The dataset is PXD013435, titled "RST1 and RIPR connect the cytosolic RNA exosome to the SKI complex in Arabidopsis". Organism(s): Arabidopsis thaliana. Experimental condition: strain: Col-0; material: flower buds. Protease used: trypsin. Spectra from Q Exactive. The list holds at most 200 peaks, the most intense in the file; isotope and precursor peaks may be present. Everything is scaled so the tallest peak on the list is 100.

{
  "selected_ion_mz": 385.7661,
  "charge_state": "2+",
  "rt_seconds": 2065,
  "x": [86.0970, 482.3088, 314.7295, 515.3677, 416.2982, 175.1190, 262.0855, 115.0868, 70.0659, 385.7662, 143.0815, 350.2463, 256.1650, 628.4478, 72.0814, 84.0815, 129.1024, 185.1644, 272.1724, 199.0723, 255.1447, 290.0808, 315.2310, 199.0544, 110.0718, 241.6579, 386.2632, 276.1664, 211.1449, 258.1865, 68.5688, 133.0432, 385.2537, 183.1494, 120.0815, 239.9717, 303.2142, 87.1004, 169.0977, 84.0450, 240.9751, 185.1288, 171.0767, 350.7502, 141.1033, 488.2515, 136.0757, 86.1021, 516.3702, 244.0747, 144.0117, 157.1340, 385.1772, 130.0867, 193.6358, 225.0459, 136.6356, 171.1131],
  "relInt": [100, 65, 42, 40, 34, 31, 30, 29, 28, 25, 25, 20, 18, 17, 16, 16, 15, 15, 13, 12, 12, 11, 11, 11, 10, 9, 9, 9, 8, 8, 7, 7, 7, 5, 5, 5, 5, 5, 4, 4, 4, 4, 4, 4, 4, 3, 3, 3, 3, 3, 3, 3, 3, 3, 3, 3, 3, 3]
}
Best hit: AALVLKR
Confidence: firm, 99%
PTMs: none | Calculated mass: 769.5174 Da | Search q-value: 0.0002 | Measured neutral mass: 769.518 Da | Residues the ladder does not order: none
Identified fragments: 175.1190 [y1], 303.2142 [y2], 416.2982 [y3], 515.3677 [y4], 258.1865 [y4^2+], 628.4478 [y5], 314.7295 [y5^2+], 350.2463 [y6^2+], 143.0815 [b2], 256.1650 [b3], 115.0868 [a2], 385.7662 [parent^2+], 157.1340 [internal-AL-28], 185.1288 [internal-AL], 72.0814 [V immonium], 84.0815 [K-17 immonium], 86.0970 [L/I immonium], 87.1004 [L/I immonium isotope], 315.2310 [y5^2+ isotope], 350.7502 [y6^2+ isotope], 516.3702 [y4 isotope]